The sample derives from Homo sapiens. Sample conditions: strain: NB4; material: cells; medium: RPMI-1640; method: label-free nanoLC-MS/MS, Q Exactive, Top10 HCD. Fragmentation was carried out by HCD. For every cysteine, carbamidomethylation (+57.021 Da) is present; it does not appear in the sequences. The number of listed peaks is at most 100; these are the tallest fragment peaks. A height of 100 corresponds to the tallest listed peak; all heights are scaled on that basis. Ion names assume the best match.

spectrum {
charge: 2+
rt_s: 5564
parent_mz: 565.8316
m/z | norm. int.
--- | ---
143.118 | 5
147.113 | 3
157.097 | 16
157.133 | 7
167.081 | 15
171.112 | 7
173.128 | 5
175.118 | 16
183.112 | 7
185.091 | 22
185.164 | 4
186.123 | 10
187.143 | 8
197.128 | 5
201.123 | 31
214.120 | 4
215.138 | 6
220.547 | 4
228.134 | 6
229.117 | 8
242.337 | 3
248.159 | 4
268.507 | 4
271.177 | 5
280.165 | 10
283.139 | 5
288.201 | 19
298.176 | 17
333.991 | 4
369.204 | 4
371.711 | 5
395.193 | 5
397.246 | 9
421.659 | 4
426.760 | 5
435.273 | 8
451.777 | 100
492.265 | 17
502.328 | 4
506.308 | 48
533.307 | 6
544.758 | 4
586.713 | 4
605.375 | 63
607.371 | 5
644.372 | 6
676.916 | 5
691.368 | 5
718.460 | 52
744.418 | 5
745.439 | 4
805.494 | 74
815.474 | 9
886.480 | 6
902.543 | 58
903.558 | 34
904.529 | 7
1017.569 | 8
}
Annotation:
175.118 → y1
288.201 → y2
435.273 → y3
506.308 → y4
605.375 → y5
718.460 → y6
805.494 → y7
902.543 → y8
451.777 → y8^2+
1017.569 → y9
229.117 → b2
271.177 → y2-17
395.193 → b4-18
201.123 → a2
298.176 → a3
143.118 → VA-28 internal
157.097 → PS-28 internal
167.081 → PS-18 internal
171.112 → VA internal
185.091 → PS internal
397.246 → PSLV internal
Proposed peptide: LDPSLVAFLR, 0.99
Modifications: none
Elemental formula: C53H87N13O14
Theoretical neutral mass: 1129.6495 Da
Intensity explained: 71%
Source protein: RNA polymerase II-associated protein 1 (RPAP1, Q9BWH6)
Organism: Homo sapiens
Observed mass: 1129.649 Da
Residues the ladder does not order: none